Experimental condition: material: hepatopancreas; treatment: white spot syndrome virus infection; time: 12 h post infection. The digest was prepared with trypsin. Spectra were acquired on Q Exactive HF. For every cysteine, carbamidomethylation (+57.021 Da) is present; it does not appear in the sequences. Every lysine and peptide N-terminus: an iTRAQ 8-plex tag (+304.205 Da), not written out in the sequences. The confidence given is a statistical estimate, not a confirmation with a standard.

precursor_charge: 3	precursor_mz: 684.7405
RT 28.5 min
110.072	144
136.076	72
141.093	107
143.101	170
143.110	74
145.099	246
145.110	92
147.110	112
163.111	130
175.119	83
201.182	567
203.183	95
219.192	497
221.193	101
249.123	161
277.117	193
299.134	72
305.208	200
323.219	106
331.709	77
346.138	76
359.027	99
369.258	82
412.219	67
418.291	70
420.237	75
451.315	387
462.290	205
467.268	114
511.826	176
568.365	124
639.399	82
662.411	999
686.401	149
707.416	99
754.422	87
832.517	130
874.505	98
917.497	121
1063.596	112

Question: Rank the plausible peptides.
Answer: KGEVIYDTSK, probability 99%

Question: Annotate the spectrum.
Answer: 451.315 y1, 462.290 b3(2+), 511.826 b4(2+), 568.365 b5(2+), 917.497 y5, 707.416 b7(2+), 754.422 y4, 369.258 b1(2+), 639.399 y3, 136.076 Imm-Y

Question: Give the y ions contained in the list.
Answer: y1, y3, y4 and y5.

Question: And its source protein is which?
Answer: GDP-L-fucose synthase (C7M84_003428, A0A3R7MB09), residues 258 to 267.

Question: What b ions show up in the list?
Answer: b1, b3, b4, b5 and b7.

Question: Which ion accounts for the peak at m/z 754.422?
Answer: The signal at m/z 754.422 is annotated y4: the last 4 residues (DTSK), charge 1+.